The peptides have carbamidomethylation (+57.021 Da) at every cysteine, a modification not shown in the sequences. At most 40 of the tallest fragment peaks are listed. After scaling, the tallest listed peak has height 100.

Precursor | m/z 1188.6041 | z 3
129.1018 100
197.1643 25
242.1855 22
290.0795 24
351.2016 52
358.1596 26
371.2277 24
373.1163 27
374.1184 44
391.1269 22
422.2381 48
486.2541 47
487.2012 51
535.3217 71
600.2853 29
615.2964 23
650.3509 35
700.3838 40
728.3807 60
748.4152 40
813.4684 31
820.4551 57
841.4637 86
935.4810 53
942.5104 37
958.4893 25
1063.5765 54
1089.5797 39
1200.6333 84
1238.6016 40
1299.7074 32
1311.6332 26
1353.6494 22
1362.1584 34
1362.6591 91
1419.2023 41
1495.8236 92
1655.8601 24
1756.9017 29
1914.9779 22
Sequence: KIEDELITFVCETASATCPVVHKDGIDLAGFK
ID confidence: 99%
Close rivals: nothing close
Modified residues: only the fixed ones
Chemical formula: C157H251N39O51S2
Monoisotopic mass: 3562.7688 Da
Error: +6.1 ppm
Backbone bonds with an ion: 21 of 31
Protein match: Collagen alpha-1(XIV) chain (COL14A1, Q05707)
Position in protein: 1200-1231
Taxon: Homo sapiens
Measured neutral mass: 3562.790 Da
Order taken from the database: K1-I2, V10-A14, S15-A16, P19-V20, G25-I26, G30-K32
Assignments:
- 129.1018: y1-H2O
- 242.1855: b2
- 290.0795: int CE
- 351.2016: y3
- 358.1596: int IED
- 371.2277: b3
- 373.1163: int CET-H2O
- 374.1184: int EDE
- 391.1269: int CET
- 422.2381: y4
- 486.2541: b4
- 487.2012: int IEDE
- 535.3217: y5
- 615.2964: b5
- 650.3509: y6
- 700.3838: a6
- 728.3807: b6
- 748.4152: y14++
- 813.4684: a7
- 820.4551: y8
- 841.4637: b7
- 935.4810: y9
- 942.5104: b8
- 1063.5765: y10
- 1089.5797: b9
- 1200.6333: y11
- 1299.7074: y12
- 1311.6332: y24++
- 1353.6494: y25-NH3++
- 1362.1584: y25++
- 1362.6591: y25++ iso1
- 1495.8236: y14
- 1655.8601: y15
- 1756.9017: y16
- 1914.9779: y18

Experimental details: Sample: Homo sapiens. Proteolysis: trypsin. Tandem mass spectra were obtained by HCD.